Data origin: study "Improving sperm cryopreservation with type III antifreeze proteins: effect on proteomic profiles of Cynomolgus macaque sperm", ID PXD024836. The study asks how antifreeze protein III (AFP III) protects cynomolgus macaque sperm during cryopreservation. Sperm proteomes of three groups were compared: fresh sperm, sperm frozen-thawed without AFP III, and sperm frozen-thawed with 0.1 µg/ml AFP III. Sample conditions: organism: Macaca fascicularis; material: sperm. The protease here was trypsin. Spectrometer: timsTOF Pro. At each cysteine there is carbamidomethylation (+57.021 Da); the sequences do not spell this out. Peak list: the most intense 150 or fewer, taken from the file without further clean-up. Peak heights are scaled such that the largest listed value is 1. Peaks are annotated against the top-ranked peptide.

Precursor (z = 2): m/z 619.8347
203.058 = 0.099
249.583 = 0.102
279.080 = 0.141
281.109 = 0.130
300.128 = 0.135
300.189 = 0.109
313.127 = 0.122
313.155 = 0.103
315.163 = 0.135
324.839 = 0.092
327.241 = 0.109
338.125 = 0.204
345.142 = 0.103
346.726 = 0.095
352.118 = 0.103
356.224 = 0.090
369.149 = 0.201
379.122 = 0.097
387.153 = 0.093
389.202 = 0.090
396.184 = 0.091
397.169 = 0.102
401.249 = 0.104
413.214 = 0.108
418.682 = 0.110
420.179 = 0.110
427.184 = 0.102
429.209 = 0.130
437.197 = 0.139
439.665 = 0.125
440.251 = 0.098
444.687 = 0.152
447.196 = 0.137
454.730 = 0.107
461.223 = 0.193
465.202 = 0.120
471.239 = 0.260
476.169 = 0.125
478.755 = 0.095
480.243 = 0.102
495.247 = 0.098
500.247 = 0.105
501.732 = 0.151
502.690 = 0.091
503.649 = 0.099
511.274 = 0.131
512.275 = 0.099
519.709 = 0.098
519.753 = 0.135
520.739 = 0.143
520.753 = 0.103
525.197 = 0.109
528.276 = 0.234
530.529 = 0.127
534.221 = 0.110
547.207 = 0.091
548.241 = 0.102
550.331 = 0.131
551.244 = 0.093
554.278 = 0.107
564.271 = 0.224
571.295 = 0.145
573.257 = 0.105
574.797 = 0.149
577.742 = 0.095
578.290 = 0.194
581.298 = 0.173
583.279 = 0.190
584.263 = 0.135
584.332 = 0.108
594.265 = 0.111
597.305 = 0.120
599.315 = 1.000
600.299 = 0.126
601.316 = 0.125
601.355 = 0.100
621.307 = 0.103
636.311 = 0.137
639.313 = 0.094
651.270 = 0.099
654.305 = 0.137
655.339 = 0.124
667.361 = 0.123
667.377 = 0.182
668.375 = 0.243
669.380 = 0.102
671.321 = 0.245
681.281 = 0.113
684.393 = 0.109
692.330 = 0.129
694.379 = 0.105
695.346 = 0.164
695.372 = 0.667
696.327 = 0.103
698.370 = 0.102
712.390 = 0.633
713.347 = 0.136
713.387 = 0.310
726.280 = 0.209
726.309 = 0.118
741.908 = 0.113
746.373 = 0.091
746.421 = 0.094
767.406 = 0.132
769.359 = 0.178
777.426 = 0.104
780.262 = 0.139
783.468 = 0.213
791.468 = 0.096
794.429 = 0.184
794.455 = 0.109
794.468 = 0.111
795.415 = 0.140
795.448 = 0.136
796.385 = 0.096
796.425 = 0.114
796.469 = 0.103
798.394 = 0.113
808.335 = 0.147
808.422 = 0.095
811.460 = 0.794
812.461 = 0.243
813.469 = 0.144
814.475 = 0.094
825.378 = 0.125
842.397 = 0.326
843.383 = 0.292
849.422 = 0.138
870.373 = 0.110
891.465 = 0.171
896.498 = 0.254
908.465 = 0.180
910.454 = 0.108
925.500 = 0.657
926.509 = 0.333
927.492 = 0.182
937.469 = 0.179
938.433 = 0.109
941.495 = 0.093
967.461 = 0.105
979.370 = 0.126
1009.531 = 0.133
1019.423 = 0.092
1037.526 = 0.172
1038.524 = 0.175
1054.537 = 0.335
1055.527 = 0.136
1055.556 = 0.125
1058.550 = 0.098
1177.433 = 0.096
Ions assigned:
| m/z | ion |
|---|---|
| 313.16 | y2 |
| 668.38 | y5 |
| 796.47 | y6 |
| 925.50 | y7 |
| 1054.54 | y8 |
| 684.39 | b6 |
| 908.47 | y7-NH3 |
| 1037.53 | y8-NH3 |
| 554.28 | b5-NH3 |
| 667.36 | b6-NH3 |
| 795.42 | b7-H2O |
| 669.38 | y5 isotope |
| 796.43 | b7-H2O isotope |
| 926.51 | y7 isotope |
| 1038.52 | y8-NH3 isotope |
Rank 1: ALEEKLEIFF (confidence 40%)
Neutral mass: 1237.655 Da